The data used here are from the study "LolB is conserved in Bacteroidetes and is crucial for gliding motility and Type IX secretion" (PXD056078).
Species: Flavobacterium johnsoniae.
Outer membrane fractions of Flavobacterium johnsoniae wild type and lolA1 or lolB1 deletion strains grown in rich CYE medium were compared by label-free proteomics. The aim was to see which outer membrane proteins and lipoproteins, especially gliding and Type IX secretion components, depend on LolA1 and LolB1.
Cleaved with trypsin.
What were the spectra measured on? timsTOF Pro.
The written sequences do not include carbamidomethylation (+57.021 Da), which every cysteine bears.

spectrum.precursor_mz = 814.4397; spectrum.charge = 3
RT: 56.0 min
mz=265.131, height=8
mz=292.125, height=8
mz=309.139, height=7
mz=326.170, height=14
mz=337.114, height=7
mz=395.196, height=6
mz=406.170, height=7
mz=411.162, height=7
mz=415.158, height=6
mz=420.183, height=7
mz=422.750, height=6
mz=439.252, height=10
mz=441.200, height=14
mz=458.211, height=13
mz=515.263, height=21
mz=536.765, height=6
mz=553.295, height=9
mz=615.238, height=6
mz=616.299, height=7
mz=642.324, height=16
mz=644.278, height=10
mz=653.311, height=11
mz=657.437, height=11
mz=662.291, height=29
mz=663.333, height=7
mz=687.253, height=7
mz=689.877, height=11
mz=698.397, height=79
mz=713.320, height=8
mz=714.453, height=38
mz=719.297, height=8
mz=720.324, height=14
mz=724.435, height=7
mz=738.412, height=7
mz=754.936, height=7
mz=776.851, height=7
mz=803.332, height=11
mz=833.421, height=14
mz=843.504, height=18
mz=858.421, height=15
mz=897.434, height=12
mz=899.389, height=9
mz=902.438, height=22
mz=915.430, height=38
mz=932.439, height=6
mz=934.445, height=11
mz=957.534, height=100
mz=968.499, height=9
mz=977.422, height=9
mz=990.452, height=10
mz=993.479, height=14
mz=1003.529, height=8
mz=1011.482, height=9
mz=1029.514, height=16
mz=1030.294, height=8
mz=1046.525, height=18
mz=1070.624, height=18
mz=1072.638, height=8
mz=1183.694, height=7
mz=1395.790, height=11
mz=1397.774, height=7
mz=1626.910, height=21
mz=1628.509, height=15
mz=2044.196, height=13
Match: QYQNQGLTLPDLINEGNLGLIK - confident, 98%
Mods: none; Precursor mass error: +0.4 ppm; Explained intensity: 53%; Bonds covered: 12 of 21; Source protein: RNA polymerase primary sigma factor (rpoD, Q5ICN4); Position in protein: 68-89; Species: Flavobacterium johnsoniae
Interpreted peaks: 292.125 -> b(2); 326.170 -> int. LPD; 406.170 -> int. YQN; 415.158 -> int. NEGN; 420.183 -> b(3); 439.252 -> int. LPDL; 553.295 -> int. PDLIN; 644.278 -> b(5)-H2O; 657.437 -> y(6); 662.291 -> b(5); 689.877 -> y(13)-NH3^2; 698.397 -> y(13)^2; 714.453 -> y(7); 719.297 -> b(6); 754.936 -> y(14)^2; 843.504 -> y(8); 915.430 -> b(8)-H2O; 957.534 -> y(9); 1029.514 -> b(9)-NH3; 1046.525 -> b(9); 1070.624 -> y(10); 1183.694 -> y(11); 1395.790 -> y(13)